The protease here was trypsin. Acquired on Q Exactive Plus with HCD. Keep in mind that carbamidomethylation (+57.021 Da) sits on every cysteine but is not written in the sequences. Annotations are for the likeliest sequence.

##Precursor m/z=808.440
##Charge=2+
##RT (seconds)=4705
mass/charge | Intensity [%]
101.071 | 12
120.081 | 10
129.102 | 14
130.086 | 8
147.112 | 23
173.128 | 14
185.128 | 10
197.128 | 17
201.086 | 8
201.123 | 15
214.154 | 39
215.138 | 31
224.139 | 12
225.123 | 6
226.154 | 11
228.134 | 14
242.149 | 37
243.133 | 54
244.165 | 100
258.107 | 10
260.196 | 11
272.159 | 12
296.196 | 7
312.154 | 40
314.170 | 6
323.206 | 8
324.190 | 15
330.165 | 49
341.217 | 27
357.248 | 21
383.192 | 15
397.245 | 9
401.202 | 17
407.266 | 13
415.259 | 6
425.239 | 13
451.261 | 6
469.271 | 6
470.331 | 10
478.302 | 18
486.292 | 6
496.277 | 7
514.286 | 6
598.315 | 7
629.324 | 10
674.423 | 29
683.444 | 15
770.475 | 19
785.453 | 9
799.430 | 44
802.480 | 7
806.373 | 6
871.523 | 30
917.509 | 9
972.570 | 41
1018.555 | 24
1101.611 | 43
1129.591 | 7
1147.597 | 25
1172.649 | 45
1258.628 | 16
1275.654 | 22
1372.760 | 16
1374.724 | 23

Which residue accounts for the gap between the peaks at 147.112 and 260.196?
A difference of 113.084 is observed; it matches leucine or isoleucine (L/I), residue mass 113.084.

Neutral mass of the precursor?
In daltons, 1614.865, from (m/z − 1.00728) × 2.

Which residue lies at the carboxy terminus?
K, lysine.

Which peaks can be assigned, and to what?
147.112: y1 +K, 260.196: y2 +L, 407.266: y3 +F, 478.302: y4 +A, 674.423: y6 +PV, 802.480: y7 +Q, 917.509: y8 +D, 1018.555: y9 +T, 1147.597: y10 +E, 1275.654: y11 +Q, 1374.724: y12 +V, 242.149: b2 +QL, 341.217: b3 +V, 469.271: b4 +Q, 598.315: b5 +E, 129.102: y1-H2O, 130.086: y1-NH3, 785.453: y7-NH3, 1129.591: y10-H2O, 1258.628: y11-NH3, 629.324: y11-H2O++, 224.139: b2-H2O, 225.123: b2-NH3, 323.206: b3-H2O, 324.190: b3-NH3, 451.261: b4-H2O, 101.071: a1, 214.154: a2, 799.430: prec-H2O++, 120.081: F immonium

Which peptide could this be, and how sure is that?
{"QLVQETDQPVAFLK": 0.99}
Looks chimeric with: LESLAETTSGGVLLPK (2+, m/z 807.95): 243.133: b2, 244.165: y2, 330.165: b3, 357.248: y3, 470.331: y4, 514.286: b5, 683.444: y7, 770.475: y8, 871.523: y9, 972.570: y10, 1101.611: y11, 1172.649: y12, 1372.760: y14